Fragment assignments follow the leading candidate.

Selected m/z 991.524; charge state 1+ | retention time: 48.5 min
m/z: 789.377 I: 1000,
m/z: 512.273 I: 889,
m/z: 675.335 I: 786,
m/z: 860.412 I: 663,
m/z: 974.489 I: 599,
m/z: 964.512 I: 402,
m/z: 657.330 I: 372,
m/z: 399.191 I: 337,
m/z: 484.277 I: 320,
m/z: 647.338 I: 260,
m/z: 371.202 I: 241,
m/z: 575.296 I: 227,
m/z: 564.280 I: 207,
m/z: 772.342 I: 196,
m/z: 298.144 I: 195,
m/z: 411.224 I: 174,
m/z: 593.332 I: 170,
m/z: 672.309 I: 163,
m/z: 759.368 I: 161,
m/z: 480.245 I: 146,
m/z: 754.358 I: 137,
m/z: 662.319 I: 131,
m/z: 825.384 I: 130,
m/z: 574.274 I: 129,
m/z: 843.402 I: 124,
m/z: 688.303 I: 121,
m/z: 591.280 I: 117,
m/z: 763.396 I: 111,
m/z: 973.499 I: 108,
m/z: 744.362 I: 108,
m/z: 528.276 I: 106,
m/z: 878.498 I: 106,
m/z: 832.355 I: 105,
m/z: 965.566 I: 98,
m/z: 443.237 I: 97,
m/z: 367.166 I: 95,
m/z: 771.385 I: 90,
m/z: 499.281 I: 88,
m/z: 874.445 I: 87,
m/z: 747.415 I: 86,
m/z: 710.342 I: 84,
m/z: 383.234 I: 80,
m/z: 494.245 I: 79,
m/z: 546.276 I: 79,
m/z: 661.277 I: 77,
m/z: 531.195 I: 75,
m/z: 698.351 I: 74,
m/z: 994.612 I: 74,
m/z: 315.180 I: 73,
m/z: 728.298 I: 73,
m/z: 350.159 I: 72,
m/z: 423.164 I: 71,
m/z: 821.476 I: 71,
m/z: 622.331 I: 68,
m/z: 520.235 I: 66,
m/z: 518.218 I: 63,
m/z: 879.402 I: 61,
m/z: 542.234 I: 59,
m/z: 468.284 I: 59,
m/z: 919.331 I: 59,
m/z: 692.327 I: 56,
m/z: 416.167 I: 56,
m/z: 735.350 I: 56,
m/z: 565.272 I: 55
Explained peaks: {"y4": 480.245, "y5": 593.332, "b4": 399.191, "b5": 512.273, "b6": 675.335, "b7": 789.377, "b8": 860.412, "b6-H2O": 657.330, "b7-NH3": 772.342, "b8-NH3": 843.402, "a5": 484.277, "a6": 647.338, "precursor-H2O": 973.499, "precursor-NH3": 974.489, "internal PAE": 298.144, "internal PAEL": 411.224, "internal ELYN": 520.235}
Shortlist: {"TPAELYNAI": "high, 98%"}
Elemental formula: C45H70N10O15 | Monoisotopic mass: 990.5022 Da | Bonds covered: 5 of 8 | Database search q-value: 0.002 | Organism: Homo sapiens

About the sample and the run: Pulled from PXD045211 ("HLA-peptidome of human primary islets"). The sample was taken from Homo sapiens. The study asks how interferon-alpha changes the HLA class I peptide repertoire presented by pancreatic beta cells, relevant to type 1 diabetes. This dataset holds the validation arm: HLA-I-bound peptides eluted from untreated primary human islet preparations from two non-diabetic donors, each injected twice. Conditions of this sample: material: pancreatic islets; clinical group: non-diabetic donor; treatment: none (untreated); extract: HLA class I-bound peptides (W6/32 immunoprecipitation). The peptides were analyzed without enzymatic digestion. For these measurements the instrument was timsTOF SCP.